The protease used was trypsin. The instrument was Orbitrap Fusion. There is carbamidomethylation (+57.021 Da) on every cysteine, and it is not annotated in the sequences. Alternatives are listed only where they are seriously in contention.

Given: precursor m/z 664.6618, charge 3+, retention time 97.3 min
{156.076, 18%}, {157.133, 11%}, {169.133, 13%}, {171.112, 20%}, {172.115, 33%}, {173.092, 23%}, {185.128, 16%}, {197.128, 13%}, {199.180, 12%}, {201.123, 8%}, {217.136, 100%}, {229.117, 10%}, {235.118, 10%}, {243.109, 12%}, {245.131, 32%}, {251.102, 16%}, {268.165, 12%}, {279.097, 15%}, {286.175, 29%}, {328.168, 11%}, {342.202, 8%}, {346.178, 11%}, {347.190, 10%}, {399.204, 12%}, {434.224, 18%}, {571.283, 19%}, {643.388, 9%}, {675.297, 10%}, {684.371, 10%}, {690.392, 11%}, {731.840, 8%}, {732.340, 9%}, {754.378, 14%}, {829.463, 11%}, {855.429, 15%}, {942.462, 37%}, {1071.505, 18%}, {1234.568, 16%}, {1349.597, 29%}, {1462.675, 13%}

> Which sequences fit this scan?
MLTAIIDYESGNLHSAEK
Conf.: high, 99%

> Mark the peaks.
157.133 is int AI-28; 173.092 is int TA; 185.128 is int AI; 201.123 is int ID-28; 217.136 is a2; 229.117 is int ID; 245.131 is b2; 251.102 is int DY-28; 268.165 is int LTA-18; 279.097 is int DY; 286.175 is int LTA; 328.168 is b3-18; 342.202 is int IID; 346.178 is b3; 347.190 is y3; 399.204 is b4-18; 434.224 is y4; 571.283 is y5; 643.388 is b6; 675.297 is y12^2; 684.371 is y6; 731.840 is y13^2; 732.340 is y13^2 13C; 855.429 is y8; 942.462 is y9; 1071.505 is y10; 1234.568 is y11; 1349.597 is y12; 1462.675 is y13